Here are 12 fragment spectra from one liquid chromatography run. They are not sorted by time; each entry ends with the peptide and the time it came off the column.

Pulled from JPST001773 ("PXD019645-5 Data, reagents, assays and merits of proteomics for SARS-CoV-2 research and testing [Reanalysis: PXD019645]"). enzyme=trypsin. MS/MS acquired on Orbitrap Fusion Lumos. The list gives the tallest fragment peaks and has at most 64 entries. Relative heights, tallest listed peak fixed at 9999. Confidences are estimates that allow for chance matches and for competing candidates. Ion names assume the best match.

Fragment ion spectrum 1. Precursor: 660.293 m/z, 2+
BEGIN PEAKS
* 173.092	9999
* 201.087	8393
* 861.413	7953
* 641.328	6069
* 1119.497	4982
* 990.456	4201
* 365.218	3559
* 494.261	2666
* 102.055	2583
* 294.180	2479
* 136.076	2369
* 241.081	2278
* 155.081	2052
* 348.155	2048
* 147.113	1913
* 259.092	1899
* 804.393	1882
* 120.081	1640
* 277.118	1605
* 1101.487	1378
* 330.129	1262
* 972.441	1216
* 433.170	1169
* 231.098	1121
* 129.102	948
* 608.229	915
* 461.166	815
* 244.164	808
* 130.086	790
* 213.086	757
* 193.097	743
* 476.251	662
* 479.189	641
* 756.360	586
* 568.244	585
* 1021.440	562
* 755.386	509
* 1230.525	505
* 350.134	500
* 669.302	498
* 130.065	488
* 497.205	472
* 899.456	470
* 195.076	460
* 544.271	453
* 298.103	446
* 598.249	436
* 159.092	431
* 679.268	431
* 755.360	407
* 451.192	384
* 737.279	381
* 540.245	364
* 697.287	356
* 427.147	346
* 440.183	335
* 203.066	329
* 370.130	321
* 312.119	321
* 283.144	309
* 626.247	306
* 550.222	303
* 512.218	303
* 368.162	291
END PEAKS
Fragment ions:
ion	m/z
y1	147.113
y2	294.180
y3	365.218
y4	494.261
y5	641.328
y6	804.393
y7	861.413
y8	990.456
y9	1119.497
b2	201.087
b3	330.129
y1-H2O	129.102
y1-NH3	130.086
y4-H2O	476.251
y8-H2O	972.441
y9-H2O	1101.487
y10-H2O	1230.525
b3-H2O	312.119
a2	173.092
int. EE-CO	231.098
int. EE-H2O	241.081
int. EE	259.092
int. FE	277.118
int. FEA	348.155
int. EGY	350.134
int. GYF	368.162
int. YFE	440.183
int. EGYF	497.205
E immonium	102.055
F immonium	120.081
Y immonium	136.076
Leading candidate: AEEEGYFEAFK
Chance of being right: 99%
RT: 10.5 min

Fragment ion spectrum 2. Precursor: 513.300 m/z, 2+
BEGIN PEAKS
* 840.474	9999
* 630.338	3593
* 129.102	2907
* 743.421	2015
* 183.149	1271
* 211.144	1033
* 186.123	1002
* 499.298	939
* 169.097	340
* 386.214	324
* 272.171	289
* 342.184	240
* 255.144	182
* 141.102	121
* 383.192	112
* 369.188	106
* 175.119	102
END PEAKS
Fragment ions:
ion	m/z
y1	175.119
y2	272.171
y3	386.214
y4	499.298
y5	630.338
y6	743.421
y7	840.474
b2	186.123
y2-NH3	255.144
y3-NH3	369.188
b2-NH3	169.097
int. PL-CO	183.149
int. PL	211.144
int. PLM	342.184
Leading candidate: GKPLMLNPR
Chance of being right: 99%
RT: 5.0 min

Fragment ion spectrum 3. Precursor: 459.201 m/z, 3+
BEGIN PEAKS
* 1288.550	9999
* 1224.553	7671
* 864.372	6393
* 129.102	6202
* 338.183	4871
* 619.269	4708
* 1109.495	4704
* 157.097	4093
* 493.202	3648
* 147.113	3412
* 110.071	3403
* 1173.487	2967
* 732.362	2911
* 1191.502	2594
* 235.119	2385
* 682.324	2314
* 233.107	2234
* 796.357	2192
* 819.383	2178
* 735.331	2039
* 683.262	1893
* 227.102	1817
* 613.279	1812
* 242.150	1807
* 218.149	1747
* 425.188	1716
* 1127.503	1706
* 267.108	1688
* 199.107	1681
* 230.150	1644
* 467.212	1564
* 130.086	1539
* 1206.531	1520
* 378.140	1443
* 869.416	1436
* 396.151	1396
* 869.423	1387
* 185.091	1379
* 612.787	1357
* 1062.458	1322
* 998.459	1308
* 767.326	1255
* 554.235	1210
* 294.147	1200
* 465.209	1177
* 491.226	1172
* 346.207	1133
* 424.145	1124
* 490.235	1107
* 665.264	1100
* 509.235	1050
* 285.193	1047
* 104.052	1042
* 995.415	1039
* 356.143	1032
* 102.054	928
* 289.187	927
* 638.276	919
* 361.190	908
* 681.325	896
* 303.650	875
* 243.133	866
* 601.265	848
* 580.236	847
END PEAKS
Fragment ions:
ion	m/z
y1	147.113
y2	294.147
y3	425.188
y4	554.235
y6	796.357
y7^2	467.212
y8	1062.458
y9	1191.502
y10	1288.550
b2	185.091
b5	580.236
y1-H2O	129.102
y1-NH3	130.086
y2-CH4SO	230.150
y3-CH4SO	361.190
y4-CH4SO	490.235
y5-H2O	665.264
y6-CH4SO	732.362
y7-CH4SO	869.416
y8-CH4SO	998.459
y9-CH4SO	1127.503
y9-H2O	1173.487
y10-CH4SO	1224.553
a2	157.097
int. PEE	356.143
int. EEH-H2O	378.140
int. EEH	396.151
int. PEEH	493.202
int. EEHL	509.235
int. PEEHLE	735.331
E immonium	102.054
M immonium	104.052
H immonium	110.071
Leading candidate: SPEEHLEEMM[Oxidation]K
Chance of being right: 95%
RT: 5.2 min

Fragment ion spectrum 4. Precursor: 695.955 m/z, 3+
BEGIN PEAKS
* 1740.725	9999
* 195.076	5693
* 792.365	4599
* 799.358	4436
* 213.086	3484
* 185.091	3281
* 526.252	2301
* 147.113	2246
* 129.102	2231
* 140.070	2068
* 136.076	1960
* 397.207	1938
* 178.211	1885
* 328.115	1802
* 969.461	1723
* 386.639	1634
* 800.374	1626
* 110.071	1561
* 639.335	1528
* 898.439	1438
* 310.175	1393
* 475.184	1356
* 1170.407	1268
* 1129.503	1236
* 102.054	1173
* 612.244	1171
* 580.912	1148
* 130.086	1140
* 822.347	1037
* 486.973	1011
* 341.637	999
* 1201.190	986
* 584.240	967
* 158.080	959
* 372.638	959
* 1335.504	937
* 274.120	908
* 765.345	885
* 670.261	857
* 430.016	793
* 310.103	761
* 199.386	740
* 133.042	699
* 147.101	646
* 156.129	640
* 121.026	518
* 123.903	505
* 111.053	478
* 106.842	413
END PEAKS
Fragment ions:
ion	m/z
y1	147.113
y2	310.175
y3	397.207
y4	526.252
y5	639.335
y6	799.358
y7	898.439
y8	969.461
y9	1129.503
y13^2	822.347
y14	1740.725
y14^3	580.912
y1-H2O	129.102
y1-NH3	130.086
b2-H2O	213.086
b3-H2O	328.115
b10-H2O	1170.407
a1	102.054
int. C[Carbamidomethyl]I	274.120
int. DPDF	475.184
int. PDFDH	612.244
H immonium	110.071
C(cam) immonium	133.042
Y immonium	136.076
Leading candidate: ETDPDFDHC[Carbamidomethyl]AVC[Carbamidomethyl]IESYK
Chance of being right: 99%
RT: 9.6 min

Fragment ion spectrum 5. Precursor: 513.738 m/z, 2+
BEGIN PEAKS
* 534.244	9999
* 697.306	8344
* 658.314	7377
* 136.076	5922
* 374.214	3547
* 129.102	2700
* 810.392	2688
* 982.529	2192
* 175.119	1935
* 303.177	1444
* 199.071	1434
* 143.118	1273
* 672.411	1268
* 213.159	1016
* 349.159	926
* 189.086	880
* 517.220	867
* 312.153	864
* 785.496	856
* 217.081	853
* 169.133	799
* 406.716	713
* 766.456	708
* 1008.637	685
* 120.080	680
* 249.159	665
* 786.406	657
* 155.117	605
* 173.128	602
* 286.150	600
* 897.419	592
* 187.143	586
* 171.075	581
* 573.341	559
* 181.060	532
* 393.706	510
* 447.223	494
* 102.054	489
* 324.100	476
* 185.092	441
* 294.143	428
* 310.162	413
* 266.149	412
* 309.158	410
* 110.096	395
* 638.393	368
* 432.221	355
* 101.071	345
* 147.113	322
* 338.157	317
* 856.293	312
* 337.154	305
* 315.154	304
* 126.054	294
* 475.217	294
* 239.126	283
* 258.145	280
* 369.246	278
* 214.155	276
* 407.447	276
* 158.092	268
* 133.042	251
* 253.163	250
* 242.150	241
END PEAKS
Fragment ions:
ion	m/z
y1	175.119
y2	303.177
y3	374.214
y4	534.244
y5	697.306
y5^2	349.159
y6	810.392
y7	897.419
b2	217.081
y1-NH3	158.092
y2-NH3	286.150
y4-NH3	517.220
b2-H2O	199.071
b3-H2O	312.153
b4-H2O	475.217
a1	102.054
a2	189.086
int. YC[Carbamidomethyl]	324.100
Q immonium	101.071
C(cam) immonium	133.042
Y immonium	136.076
Leading candidate: ESLYC[Carbamidomethyl]AQR
Chance of being right: 99%
RT: 4.9 min

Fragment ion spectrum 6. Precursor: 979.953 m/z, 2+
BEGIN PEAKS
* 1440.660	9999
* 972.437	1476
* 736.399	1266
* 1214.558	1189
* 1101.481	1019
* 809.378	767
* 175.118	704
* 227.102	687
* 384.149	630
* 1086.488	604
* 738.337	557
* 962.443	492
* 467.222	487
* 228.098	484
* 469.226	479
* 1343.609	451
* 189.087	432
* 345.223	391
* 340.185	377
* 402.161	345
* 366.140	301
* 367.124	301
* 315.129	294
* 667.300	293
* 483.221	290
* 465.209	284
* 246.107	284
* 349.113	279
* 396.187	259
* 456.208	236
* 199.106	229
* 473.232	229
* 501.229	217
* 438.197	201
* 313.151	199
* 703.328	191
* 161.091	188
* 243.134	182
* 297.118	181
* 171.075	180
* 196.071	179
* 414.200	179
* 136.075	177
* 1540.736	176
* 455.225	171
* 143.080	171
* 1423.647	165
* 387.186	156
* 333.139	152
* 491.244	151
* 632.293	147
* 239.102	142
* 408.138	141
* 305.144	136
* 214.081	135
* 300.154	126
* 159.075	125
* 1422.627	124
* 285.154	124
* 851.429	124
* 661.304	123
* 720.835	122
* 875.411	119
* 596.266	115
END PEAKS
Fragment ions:
ion	m/z
y1	175.118
y3	467.222
y4	596.266
y5	667.300
y6	738.337
y7	809.378
y8	972.437
y9	1101.481
y10	1214.558
y11	1343.609
y12	1440.660
y12^2	720.835
b2	189.087
b3	246.107
b4	333.139
y12-NH3	1423.647
b2-H2O	171.075
b3-H2O	228.098
b4-H2O	315.129
b5-H2O	402.161
b6-H2O	501.229
a2	161.091
a4	305.144
int. AA	143.080
int. TG	159.075
int. PE-CO	199.106
int. PE	227.102
int. EL	243.134
int. PEL	340.185
int. PELE	469.226
int. PELEY	632.293
int. PELEYA	703.328
Y immonium	136.075
Leading candidate: STGSSVPELEYAAAEYER
Chance of being right: 99%
RT: 11.5 min

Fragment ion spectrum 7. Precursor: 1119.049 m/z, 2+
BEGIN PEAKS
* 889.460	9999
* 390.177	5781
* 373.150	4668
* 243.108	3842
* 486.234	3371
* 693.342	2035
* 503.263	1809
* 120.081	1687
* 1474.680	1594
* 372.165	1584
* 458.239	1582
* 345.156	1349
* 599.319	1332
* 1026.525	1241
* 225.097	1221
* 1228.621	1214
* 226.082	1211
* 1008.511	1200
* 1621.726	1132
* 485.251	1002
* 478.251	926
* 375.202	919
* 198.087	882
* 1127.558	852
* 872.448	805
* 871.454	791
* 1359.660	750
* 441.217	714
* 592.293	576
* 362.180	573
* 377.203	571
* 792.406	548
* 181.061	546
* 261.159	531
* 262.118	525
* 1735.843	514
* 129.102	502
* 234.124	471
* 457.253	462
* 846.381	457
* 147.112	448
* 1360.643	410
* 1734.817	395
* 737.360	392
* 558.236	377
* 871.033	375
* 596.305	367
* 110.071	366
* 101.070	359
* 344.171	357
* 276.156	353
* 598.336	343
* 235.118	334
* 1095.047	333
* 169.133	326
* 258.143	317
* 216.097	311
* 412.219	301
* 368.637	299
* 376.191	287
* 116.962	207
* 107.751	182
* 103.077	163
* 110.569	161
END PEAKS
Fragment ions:
ion	m/z
y1	147.112
y2	276.156
y3	377.203
y4	478.251
y5	592.293
y6	693.342
y7	792.406
y8	889.460
y9	1026.525
y10	1127.558
y11	1228.621
y12	1359.660
y13	1474.680
y15	1734.817
b2	243.108
b3	390.177
b4	503.263
y1-H2O	129.102
y2-H2O	258.143
y8-H2O	871.454
y8-NH3	872.448
y9-H2O	1008.511
b2-H2O	225.097
b2-NH3	226.082
b3-H2O	372.165
b3-NH3	373.150
b4-H2O	485.251
b4-NH3	486.234
b5-H2O	598.336
b5-NH3	599.319
a1	101.070
a3	362.180
int. TN-H2O	198.087
int. TN	216.097
int. NF-CO	234.124
int. HP	235.118
int. FL	261.159
int. NF	262.118
int. NFL	375.202
int. PVTN	412.219
H immonium	110.071
F immonium	120.081
Leading candidate: QNFLLFDMTTHPVTNTTEK
Chance of being right: 99%
RT: 12.7 min

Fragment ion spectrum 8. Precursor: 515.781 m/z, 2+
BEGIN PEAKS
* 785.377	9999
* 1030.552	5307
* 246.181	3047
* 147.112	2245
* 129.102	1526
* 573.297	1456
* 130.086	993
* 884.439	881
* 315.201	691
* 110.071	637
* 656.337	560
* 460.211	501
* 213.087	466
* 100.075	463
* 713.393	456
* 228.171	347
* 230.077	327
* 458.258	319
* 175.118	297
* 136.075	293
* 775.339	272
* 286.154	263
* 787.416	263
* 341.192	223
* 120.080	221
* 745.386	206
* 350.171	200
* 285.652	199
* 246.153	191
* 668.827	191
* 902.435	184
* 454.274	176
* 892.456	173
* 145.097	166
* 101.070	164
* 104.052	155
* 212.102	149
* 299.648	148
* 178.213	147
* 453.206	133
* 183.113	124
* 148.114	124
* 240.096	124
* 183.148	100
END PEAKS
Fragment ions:
ion	m/z
y1	147.112
y2	246.181
y4	458.258
y7	787.416
b4	460.211
b5	573.297
b7	785.377
b8	884.439
y1-H2O	129.102
y1-NH3	130.086
y2-H2O	228.171
precursor	1030.552
int. PD	213.087
Leading candidate: SRSELPDVK
Chance of being right: 98%
RT: 4.3 min

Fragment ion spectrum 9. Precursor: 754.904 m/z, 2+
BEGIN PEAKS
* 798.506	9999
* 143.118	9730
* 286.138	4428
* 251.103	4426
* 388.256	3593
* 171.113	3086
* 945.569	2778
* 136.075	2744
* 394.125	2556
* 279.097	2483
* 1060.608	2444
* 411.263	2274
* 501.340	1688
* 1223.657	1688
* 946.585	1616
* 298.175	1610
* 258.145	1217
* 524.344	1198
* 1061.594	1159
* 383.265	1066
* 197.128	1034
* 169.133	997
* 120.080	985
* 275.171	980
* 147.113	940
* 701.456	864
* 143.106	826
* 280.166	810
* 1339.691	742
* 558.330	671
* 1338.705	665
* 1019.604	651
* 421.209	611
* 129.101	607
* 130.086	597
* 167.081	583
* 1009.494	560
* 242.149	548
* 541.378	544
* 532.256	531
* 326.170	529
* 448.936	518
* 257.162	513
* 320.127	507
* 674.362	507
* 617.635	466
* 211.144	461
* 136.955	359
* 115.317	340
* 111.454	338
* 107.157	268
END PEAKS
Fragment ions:
ion	m/z
y1	147.113
y2	275.171
y3	388.256
y4	501.340
y6	701.456
y7	798.506
y8	945.569
y9	1060.608
y10	1223.657
y11	1338.705
b2	171.113
b3	286.138
y1-H2O	129.101
y1-NH3	130.086
y2-H2O	257.162
a2	143.118
a3	258.145
int. LQ	242.149
int. DY-CO	251.103
int. DY	279.097
int. PSL-H2O	280.166
int. PSL	298.175
int. DYD	394.125
int. PSLI	411.263
int. PSLIL	524.344
F immonium	120.080
Y immonium	136.075
Leading candidate: GIDYDFPSLILQK
Chance of being right: 99%
RT: 15.3 min

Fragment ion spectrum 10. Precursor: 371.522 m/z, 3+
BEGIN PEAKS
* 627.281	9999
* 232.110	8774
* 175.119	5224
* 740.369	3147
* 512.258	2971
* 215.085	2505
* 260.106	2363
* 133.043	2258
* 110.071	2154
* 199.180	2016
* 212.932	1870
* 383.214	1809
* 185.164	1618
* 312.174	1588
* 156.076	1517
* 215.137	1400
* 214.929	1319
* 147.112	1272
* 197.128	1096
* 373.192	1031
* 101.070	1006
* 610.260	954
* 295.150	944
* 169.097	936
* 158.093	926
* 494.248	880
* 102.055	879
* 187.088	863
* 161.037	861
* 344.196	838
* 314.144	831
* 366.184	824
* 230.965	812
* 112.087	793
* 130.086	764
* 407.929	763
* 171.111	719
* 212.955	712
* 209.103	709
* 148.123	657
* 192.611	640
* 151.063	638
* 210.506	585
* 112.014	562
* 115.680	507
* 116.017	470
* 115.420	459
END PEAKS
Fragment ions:
ion	m/z
y1	175.119
y2	312.174
y3	383.214
y4	512.258
y5	627.281
y5^2	314.144
y6	740.369
b2	260.106
b3	373.192
y1-NH3	158.093
y2-NH3	295.150
y3-NH3	366.184
y4-H2O	494.248
y5-NH3	610.260
a1	133.043
a2	232.110
int. AH	209.103
E immonium	102.055
H immonium	110.071
R-NH3 immonium	112.087
Leading candidate: C[Carbamidomethyl]VIIDEAHR
Chance of being right: 99%
RT: 5.4 min

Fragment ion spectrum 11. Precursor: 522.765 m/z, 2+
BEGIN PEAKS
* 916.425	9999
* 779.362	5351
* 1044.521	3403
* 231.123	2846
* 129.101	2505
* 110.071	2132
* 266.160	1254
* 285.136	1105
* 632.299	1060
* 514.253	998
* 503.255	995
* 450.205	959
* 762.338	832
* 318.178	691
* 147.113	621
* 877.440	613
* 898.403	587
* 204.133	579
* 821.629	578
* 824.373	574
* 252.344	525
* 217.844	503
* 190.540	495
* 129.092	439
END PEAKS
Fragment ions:
ion	m/z
y1	147.113
y2	204.133
y3	318.178
y5	503.255
y6	632.299
y7	779.362
y8	916.425
b2	266.160
b8	898.403
y1-H2O	129.101
y7-NH3	762.338
y8-NH3^2	450.205
b7-NH3	824.373
precursor-NH3^2	514.253
precursor	1044.521
H immonium	110.071
Leading candidate: KHFEANNGK
Chance of being right: 99%
RT: 2.2 min

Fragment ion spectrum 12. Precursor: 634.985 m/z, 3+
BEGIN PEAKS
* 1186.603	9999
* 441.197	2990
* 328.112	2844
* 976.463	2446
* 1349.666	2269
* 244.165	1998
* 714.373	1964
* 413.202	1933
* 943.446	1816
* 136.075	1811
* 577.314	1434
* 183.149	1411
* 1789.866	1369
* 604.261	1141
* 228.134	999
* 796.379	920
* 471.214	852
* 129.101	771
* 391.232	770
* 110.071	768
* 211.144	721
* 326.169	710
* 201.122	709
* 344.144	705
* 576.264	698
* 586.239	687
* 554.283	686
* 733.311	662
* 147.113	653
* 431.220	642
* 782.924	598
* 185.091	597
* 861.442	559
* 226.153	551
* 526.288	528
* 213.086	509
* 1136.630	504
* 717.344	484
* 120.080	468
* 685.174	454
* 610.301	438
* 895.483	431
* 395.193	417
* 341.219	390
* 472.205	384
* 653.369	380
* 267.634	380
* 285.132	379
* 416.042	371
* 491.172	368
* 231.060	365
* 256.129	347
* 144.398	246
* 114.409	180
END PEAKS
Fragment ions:
ion	m/z
y1	147.113
y2	244.165
y3	391.232
y4	577.314
y5	714.373
y6	861.442
y6^2	431.220
y7	976.463
y9	1186.603
y10	1349.666
y14	1789.866
b2	211.144
b3	326.169
b4	441.197
b5	554.283
b6	717.344
y1-H2O	129.101
y2-H2O	226.153
b7-H2O	796.379
a2	183.149
a4	413.202
a5	526.288
int. PD-CO	185.091
int. PD	213.086
int. DD	231.060
int. FH	285.132
int. PDD	328.112
int. DDI	344.144
int. FHW	471.214
int. DFHW	586.239
int. PDDIY	604.261
int. PIDFH	610.301
H immonium	110.071
F immonium	120.080
Y immonium	136.075
Leading candidate: LPDDIYPIDFHWFPK
Chance of being right: 99%
RT: 15.6 min